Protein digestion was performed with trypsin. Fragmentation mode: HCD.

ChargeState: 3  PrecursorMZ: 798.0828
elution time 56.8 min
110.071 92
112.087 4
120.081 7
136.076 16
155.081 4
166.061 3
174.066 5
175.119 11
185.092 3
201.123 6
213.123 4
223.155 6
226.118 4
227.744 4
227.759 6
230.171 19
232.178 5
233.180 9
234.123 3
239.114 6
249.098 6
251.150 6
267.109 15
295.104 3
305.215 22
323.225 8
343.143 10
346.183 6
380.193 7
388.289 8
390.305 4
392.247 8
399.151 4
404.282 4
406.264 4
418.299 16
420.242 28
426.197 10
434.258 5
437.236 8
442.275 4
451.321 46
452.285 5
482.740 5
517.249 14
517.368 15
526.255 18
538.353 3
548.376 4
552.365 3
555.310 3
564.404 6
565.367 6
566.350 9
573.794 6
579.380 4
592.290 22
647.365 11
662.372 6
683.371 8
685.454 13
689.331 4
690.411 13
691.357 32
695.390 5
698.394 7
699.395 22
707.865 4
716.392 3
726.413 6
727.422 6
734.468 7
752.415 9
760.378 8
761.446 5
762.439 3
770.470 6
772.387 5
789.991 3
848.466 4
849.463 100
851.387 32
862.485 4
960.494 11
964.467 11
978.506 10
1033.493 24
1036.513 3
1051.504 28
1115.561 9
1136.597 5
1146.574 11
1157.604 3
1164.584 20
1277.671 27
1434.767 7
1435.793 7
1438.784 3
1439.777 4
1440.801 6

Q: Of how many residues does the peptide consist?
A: Residues: 16.

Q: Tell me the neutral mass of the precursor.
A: Neutral mass: 2391.227 Da; formula: (m/z − 1.00728) × 3.

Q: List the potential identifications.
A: (+304.21)-N(+0.98)GDVC(+57.02)ISILHEPGEDK(+304.21) [0.99]

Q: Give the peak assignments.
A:
110.07,immonium H
155.08,int(PG)
201.12,int(IS)
223.16,int(LH-28)
239.11,int(HE-28)
249.10,int(HE-18)
251.15,int(LH)
267.11,int(HE)
305.22,whole tag
380.19,int(LHE)
392.25,a1
399.15,int(PGED)
420.24,b1
451.32,y1
566.35,y2
592.29,b3
662.37,y9-18^2+
691.36,b4
695.39,y3
707.87,b10^2+
752.42,y4
772.39,b11^2+
849.46,y5
851.39,b5
960.49,y6-18
964.47,b6
978.51,y6
1033.49,b7-18
1051.50,b7
1115.56,y7
1136.60,a8
1146.57,b8-18
1164.58,b8
1277.67,b9

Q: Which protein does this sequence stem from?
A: Ubiquitin-conjugating enzyme E2 G1 (UBE2G1, P62253), residues 86 to 101.

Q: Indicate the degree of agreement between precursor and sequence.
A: Since the calculated m/z is 798.0819, the error works out to +1.2 ppm.

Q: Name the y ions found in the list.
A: y1, y2, y3, y4, y5, y6 and y7.

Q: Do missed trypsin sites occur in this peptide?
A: It has none.